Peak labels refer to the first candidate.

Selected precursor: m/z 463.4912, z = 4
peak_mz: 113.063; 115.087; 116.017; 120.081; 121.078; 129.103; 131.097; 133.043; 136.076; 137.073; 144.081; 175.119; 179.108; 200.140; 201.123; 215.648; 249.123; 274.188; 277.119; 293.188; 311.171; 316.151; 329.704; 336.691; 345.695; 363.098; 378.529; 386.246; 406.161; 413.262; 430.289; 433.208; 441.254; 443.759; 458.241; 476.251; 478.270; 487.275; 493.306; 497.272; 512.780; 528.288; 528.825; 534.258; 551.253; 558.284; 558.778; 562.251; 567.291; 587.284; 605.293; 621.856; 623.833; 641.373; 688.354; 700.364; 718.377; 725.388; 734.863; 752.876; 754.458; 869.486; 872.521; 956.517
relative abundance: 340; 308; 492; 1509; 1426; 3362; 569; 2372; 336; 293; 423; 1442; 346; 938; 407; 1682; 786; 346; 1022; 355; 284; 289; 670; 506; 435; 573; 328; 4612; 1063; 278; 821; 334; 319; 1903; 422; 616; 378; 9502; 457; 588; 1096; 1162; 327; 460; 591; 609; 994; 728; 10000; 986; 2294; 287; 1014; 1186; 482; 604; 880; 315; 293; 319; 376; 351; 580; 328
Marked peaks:
120.081 → immonium F
133.043 → immonium C(cam)
175.119 → y1
200.140 → b2
215.648 → y3²⁺
249.123 → int(FE-CO)
274.188 → y2
277.119 → int(FE)
316.151 → int(SDL)
329.704 → y5²⁺
363.098 → int(C[+57.0215]SD)
378.529 → y9³⁺
386.246 → y6²⁺
406.161 → int(FEE)
413.262 → y3-NH3
430.289 → y3
443.759 → y7²⁺
458.241 → b4-H2O
476.251 → b4
478.270 → y8-H2O²⁺
487.275 → y8²⁺
528.288 → y4-NH3
534.258 → int(KFEE)
558.284 → y9-H2O²⁺
558.778 → y9-NH3²⁺
567.291 → y9²⁺
587.284 → b5-H2O
605.293 → b5
623.833 → y10²⁺
641.373 → y5-NH3
688.354 → y11²⁺
700.364 → b6-H2O
718.377 → b6
752.876 → y12²⁺
754.458 → y6-NH3
869.486 → y7-NH3
956.517 → y8-NH3
ID: AKFEELC[+57.0215]SDLLDRVR (0.98)
Modified residues: carbamidomethylation on C7; Elemental formula: C79H131N23O26S; Calculated mass: 1849.9356 Da; Share of listed intensity explained: 77%; Cleavages seen: 12 of 14; Taxon: Arabidopsis thaliana; Precursor neutral mass: 1849.936 Da; Order not fixed by the main ion series: A1-K2, L11-D12

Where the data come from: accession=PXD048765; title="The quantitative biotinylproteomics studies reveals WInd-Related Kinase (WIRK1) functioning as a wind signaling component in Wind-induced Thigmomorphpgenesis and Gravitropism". Sampled organism(s): Arabidopsis thaliana. Recorded for this sample: material: aerial parts; treatment: wind 4 m/s for 5 min; genotype: MKK1-TurboID transgenic. Data were collected on Orbitrap Fusion Lumos.